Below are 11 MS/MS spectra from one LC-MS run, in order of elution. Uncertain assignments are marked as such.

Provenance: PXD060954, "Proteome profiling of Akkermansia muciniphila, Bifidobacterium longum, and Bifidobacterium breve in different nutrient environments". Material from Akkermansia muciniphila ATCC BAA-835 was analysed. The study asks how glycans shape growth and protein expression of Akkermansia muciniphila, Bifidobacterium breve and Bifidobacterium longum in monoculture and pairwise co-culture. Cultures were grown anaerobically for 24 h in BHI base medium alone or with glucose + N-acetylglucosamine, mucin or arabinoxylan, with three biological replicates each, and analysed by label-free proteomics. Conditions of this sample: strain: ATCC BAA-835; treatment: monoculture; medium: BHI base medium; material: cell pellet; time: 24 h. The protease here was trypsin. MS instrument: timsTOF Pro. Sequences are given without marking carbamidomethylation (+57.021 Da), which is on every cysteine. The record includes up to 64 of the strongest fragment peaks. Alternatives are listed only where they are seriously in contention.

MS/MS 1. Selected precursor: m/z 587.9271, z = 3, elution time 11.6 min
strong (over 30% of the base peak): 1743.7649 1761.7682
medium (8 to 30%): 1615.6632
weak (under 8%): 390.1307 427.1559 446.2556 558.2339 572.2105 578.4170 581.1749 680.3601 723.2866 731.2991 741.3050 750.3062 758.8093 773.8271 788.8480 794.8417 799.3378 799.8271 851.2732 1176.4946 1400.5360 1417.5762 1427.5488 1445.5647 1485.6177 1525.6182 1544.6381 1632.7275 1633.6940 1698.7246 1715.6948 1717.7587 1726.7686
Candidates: not identified

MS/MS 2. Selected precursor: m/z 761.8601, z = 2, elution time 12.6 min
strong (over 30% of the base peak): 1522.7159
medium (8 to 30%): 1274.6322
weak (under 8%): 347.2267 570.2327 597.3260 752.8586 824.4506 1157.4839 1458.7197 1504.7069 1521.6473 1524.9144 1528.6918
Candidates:
* M[Oxidation]TPSHEGVASYLSK, probability 0.90
Elemental formula: C65H103N17O23S
Monoisotopic mass: 1521.7133 Da
Error: -5.1 ppm
Species: Akkermansia muciniphila
Cleavage: one end was not made by the enzyme
Peak identities: y(3) at 347.2267 | y(5) at 597.3260 | y(8) at 824.4506 | y(12) at 1274.6322 | b(5) at 570.2327 | parent-H2O++ at 752.8586 | parent at 1522.7159

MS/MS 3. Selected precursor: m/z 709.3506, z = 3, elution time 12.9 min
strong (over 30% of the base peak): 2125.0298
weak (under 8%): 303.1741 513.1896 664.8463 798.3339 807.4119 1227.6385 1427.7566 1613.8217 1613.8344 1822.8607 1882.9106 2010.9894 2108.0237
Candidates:
* DKDGN[Ammonia-loss]WVTSVRPTTPADQR, probability 0.35
Peak identities: y(2) at 303.1741 | y(11) at 1227.6385 | y(12)++ at 664.8463 | y(13) at 1427.7566 | y(14) at 1613.8344 | y(14)++ at 807.4119 | y(17) at 1882.9106 | y(18) at 2010.9894 | b(5) at 513.1896 | b(7) at 798.3339

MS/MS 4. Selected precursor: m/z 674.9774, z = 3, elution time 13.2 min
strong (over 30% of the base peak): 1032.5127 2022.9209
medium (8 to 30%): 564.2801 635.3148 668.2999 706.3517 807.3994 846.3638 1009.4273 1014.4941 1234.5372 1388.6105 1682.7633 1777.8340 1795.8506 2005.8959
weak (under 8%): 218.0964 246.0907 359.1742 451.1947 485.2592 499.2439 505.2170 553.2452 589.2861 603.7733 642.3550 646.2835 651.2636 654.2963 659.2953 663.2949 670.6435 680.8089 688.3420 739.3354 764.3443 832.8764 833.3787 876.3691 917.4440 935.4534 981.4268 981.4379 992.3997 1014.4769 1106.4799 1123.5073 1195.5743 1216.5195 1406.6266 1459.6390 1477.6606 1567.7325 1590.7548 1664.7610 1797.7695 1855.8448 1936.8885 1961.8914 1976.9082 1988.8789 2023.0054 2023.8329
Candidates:
* NMIDKDEYPQT[Dehydrated]AAIEM[Oxidation]R, probability 0.70
Peak identities: y(3) at 451.1947 | y(4) at 564.2801 | y(5) at 635.3148 | y(6) at 706.3517 | y(8) at 917.4440 | y(9) at 1014.4941 | y(10)++ at 589.2861 | y(14) at 1664.7610 | y(14)++ at 832.8764 | y(15) at 1777.8340 | b(2) at 246.0907 | b(3) at 359.1742 | b(7) at 846.3638 | b(8) at 1009.4273 | b(8)++ at 505.2170 | b(9) at 1106.4799 | b(10) at 1234.5372 | b(11)++ at 659.2953 | b(12) at 1388.6105 | b(13) at 1459.6390 | y(6)-CH4SO at 642.3550 | y(6)-H2O at 688.3420 | y(9)-NH3++ at 499.2439 | b(8)-NH3 at 992.3997 | b(10)-H2O at 1216.5195 | a(2) at 218.0964 | a(8) at 981.4268 | parent at 2022.9209

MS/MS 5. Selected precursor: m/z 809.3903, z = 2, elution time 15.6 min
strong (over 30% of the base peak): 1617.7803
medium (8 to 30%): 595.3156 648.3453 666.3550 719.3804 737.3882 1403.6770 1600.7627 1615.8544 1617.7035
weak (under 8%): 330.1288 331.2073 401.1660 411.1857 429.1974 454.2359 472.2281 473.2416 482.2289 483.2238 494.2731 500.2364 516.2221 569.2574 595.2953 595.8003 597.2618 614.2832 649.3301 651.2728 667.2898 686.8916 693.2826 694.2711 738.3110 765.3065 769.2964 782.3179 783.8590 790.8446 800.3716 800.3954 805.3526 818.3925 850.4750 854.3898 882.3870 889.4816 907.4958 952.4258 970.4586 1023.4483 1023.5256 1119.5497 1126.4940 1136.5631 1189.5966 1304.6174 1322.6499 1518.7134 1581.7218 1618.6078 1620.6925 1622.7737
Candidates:
* VDVDANN[Ammonia-loss]GLAATYGVR, probability 0.60
* VDVDAN[Ammonia-loss]NGLAATYGVR, probability 0.15
Localization is not certain.
Peak identities under the best match: y(3) at 331.2073 | y(4) at 494.2731 | y(5) at 595.3156 | y(6) at 666.3550 | y(7) at 737.3882 | y(8) at 850.4750 | y(9) at 907.4958 | y(12) at 1189.5966 | y(12)++ at 595.2953 | y(13) at 1304.6174 | y(14) at 1403.6770 | y(15) at 1518.7134 | b(4) at 429.1974 | b(5) at 500.2364 | b(6) at 614.2832 | b(10) at 952.4258 | y(6)-H2O at 648.3453 | y(6)-NH3 at 649.3301 | y(7)-H2O at 719.3804 | y(9)-H2O at 889.4816 | b(4)-H2O at 411.1857 | b(5)-H2O at 482.2289 | b(6)-NH3 at 597.2618 | b(7)-H2O at 693.2826 | b(7)-NH3 at 694.2711 | parent-H2O++ at 800.3954 | parent at 1617.7803 | internal-DVD at 330.1288 | internal-DVDA at 401.1660 | y(12)++ iso1 at 595.8003

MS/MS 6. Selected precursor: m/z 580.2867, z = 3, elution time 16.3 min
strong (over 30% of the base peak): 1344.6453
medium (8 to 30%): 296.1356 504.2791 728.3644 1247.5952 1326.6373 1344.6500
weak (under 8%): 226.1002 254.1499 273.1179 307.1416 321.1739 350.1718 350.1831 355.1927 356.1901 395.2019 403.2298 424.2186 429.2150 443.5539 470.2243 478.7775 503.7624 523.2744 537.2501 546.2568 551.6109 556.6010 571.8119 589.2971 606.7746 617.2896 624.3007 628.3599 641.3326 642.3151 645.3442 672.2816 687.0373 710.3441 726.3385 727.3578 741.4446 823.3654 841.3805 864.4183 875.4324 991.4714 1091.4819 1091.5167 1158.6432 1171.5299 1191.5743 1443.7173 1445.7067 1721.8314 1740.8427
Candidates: unidentified

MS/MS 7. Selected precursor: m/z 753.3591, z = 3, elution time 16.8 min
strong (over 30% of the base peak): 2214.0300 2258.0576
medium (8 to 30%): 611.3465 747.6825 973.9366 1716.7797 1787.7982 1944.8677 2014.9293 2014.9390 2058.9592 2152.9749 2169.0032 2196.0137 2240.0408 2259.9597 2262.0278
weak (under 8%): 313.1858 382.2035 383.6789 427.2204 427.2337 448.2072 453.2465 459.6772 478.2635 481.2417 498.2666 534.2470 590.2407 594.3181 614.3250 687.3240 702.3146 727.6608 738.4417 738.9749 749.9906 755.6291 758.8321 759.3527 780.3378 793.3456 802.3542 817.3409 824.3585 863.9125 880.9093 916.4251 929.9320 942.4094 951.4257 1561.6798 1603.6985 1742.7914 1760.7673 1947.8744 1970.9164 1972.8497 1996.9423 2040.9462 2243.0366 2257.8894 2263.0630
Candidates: no reliable match

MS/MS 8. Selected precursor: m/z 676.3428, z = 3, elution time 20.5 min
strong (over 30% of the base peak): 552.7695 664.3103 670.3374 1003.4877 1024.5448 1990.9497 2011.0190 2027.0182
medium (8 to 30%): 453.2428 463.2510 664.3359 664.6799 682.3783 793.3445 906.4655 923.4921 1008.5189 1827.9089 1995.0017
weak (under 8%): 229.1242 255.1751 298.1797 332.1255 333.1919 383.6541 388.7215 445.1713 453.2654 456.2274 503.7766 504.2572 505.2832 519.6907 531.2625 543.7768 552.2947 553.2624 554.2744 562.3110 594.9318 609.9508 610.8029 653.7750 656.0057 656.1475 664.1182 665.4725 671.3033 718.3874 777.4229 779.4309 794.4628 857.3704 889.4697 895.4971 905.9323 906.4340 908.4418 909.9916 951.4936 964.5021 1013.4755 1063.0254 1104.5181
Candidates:
* QALRPDLETPIEW[Oxidation]EWK, probability 0.70
Peak identities: y(2) at 333.1919 | y(4) at 664.3103 | y(5) at 793.3445 | y(6) at 906.4340 | y(7) at 1003.4877 | y(8) at 1104.5181 | y(8)++ at 552.7695 | y(14) at 1827.9089 | b(7) at 794.4628 | b(8) at 923.4921 | b(9) at 1024.5448 | y(8)-H2O++ at 543.7768 | b(6)-NH3 at 664.3359 | b(7)-NH3 at 777.4229 | b(7)-H2O++ at 388.7215 | b(8)-NH3 at 906.4655 | b(8)-H2O++ at 453.2428 | b(9)-H2O++ at 503.7766 | b(9)-NH3++ at 504.2572 | b(10)-H2O++ at 552.2947 | a(8) at 895.4971 | parent-H2O+++ at 670.3374 | parent at 2027.0182 | internal-EW[Oxidation] at 332.1255 | internal-PIEW[Oxidation]E at 671.3033

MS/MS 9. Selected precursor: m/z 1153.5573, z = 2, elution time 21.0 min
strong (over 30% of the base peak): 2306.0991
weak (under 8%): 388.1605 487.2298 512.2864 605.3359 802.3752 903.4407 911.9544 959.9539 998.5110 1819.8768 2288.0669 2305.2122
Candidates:
* GW[Oxidation]QVPAFTLPANCQDTVVMR, probability 0.40
Peak identities: y(5) at 605.3359 | y(16) at 1819.8768 | b(3) at 388.1605 | b(4) at 487.2298 | b(7) at 802.3752 | b(8) at 903.4407 | b(9)-H2O at 998.5110 | parent at 2306.0991

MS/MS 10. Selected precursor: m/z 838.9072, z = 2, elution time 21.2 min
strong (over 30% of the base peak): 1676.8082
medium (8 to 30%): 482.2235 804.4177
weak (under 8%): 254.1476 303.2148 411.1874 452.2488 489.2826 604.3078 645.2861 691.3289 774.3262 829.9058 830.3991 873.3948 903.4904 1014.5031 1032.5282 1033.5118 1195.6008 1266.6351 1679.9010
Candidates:
* [Glu->pyro-Glu]-ELGEAYEVLSDADKR, probability 0.75
Peak identities: y(2) at 303.2148 | y(4) at 489.2826 | y(5) at 604.3078 | y(6) at 691.3289 | y(7) at 804.4177 | y(8) at 903.4904 | y(8)++ at 452.2488 | y(9) at 1032.5282 | y(10) at 1195.6008 | y(11) at 1266.6351 | b(4) at 411.1874 | b(5) at 482.2235 | b(6) at 645.2861 | b(7) at 774.3262 | b(8) at 873.3948 | y(9)-H2O at 1014.5031 | a(3) at 254.1476 | parent-H2O++ at 829.9058 | parent-NH3++ at 830.3991 | parent at 1676.8082

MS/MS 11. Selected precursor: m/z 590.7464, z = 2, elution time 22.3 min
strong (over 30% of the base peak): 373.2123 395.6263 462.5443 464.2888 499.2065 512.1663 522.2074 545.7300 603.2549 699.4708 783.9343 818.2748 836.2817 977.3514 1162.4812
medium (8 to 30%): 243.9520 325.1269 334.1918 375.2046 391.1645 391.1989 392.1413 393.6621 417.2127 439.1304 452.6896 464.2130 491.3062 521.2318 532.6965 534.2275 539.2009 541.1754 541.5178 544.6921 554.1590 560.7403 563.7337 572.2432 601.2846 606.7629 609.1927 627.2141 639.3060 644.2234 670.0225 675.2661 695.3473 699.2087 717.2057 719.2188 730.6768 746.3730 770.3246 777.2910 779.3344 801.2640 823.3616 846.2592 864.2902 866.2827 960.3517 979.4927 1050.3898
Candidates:
* EFDWDFIGK, carrying an aluminium ion in place of three protons (+23.958 Da) at an undetermined site, probability 0.90
Species: Akkermansia muciniphila
Peak identities: y(4) at 464.2888 | y(7)++ at 452.6896 | b(3) at 392.1413 | b(5) at 717.2057 | b(6) at 864.2902 | b(7) at 977.3514 | b(5)-H2O at 699.2087 | b(6)-H2O at 846.2592 | a(6) at 836.2817